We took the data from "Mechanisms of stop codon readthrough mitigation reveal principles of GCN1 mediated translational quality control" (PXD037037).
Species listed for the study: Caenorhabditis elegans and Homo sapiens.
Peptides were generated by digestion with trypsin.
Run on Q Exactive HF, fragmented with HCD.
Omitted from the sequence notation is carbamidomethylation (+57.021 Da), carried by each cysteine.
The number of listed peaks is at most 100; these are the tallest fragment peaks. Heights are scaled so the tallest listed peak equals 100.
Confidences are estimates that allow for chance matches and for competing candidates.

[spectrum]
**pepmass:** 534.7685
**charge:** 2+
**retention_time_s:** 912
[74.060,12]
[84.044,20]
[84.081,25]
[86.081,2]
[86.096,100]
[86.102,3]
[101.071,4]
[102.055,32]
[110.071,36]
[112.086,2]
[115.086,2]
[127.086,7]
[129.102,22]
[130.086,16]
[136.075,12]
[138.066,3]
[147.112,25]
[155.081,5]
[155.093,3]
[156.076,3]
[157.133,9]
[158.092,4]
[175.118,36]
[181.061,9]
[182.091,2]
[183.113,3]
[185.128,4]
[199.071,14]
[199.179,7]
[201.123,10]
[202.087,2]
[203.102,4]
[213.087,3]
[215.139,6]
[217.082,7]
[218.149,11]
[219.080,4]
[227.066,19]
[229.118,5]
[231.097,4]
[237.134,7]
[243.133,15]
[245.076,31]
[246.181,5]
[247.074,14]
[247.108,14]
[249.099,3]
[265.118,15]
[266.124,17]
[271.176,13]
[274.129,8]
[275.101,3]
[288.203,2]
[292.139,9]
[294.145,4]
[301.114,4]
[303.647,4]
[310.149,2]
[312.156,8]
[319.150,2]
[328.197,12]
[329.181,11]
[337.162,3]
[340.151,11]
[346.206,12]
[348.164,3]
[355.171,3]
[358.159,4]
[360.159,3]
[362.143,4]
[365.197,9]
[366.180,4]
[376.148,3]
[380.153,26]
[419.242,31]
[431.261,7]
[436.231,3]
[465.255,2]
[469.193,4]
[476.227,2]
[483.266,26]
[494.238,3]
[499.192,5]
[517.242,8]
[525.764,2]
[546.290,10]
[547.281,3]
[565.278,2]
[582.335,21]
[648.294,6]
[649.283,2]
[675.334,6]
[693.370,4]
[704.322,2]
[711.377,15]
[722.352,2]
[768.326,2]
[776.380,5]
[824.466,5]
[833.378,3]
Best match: EDLEVHQAK - 0.99
PTMs: none | Chemical formula: C45H73N13O17 | Calculated monoisotopic mass: 1067.5247 Da | Mass error: -2.1 ppm | Share of listed intensity explained: 57% | Backbone bonds with an ion: 7 of 8 | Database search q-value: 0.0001 | Protein's organism: Homo sapiens | Observed mass: 1067.522 Da | Residues the ladder does not order: E1-D2
Assigned peaks:
y1 147.112
y2 218.149
y3 346.206
y4 483.266
y5 582.335
y6 711.377
y7 824.466
b2 245.076
b3 358.159
y1-H2O 129.102
y1-NH3 130.086
y2-NH3 201.123
y3-H2O 328.197
y3-NH3 329.181
y4-H2O 465.255
y6-H2O 693.370
b2-H2O 227.066
b3-H2O 340.151
b4-H2O 469.193
b7-H2O 833.378
a1 102.055
a2 217.082
precursor-H2O²⁺ 525.764
internal LE-CO 215.139
internal DL 229.118
internal VH 237.134
internal LE 243.133
internal HQ 266.124
internal HQA 337.162
internal VHQA 436.231
internal EVHQ 494.238
imm(E-H2O) 84.044
imm(K-NH3) 84.081
imm(L/I) 86.096
imm(Q) 101.071
imm(H) 110.071